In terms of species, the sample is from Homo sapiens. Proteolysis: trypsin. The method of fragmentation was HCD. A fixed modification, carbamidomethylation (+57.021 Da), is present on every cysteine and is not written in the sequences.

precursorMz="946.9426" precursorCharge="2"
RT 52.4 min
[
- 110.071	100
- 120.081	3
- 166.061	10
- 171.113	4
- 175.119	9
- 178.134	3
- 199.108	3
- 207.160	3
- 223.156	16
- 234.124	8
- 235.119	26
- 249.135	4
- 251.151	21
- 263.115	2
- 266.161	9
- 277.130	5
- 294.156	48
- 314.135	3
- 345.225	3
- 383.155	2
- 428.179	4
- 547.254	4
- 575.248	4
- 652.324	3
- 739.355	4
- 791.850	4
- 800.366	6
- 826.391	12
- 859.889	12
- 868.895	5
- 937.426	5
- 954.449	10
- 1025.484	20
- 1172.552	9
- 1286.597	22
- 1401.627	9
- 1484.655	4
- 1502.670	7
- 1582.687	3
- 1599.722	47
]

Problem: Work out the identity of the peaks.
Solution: [(175.119, "y1 +R"), (345.225, "y3 +GL"), (652.324, "y5 +CF"), (739.355, "y6 +S"), (826.391, "y7 +S"), (954.449, "y8 +Q"), (1025.484, "y9 +A"), (1172.552, "y10 +F"), (1286.597, "y11 +N"), (1401.627, "y12 +D"), (1502.670, "y13 +T"), (1599.722, "y14 +P"), (800.366, "y14++"), (868.895, "y15++ +H"), (294.156, "b2 +[Carbamyl]-LH"), (859.889, "b15++"), (937.426, "y8-NH3"), (1484.655, "y13-H2O"), (1582.687, "y14-NH3"), (791.850, "y14-NH3++"), (266.161, "a2"), (171.113, "internal-GL"), (199.108, "internal-PT"), (235.119, "internal-HP"), (314.135, "internal-PTD"), (428.179, "internal-PTDN"), (575.248, "internal-PTDNF"), (110.071, "Imm-H"), (120.081, "Imm-F")]

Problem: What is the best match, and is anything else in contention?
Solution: [Carbamyl]-LHPTDNFAQSSCFGLR
Estimated probability: 99%
Not ruled out: n/a

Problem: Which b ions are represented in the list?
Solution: b2 and b15.

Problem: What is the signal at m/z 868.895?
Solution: The identity of the m/z 868.895 peak is y15++: the last 15 residues (HPTDNFAQSSCFGLR), charge 2+.

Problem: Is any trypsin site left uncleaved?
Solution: Zero.

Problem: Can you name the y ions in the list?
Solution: y1, y3, y5, y6, y7, y8, y9, y10, y11, y12, y13, y14 and y15.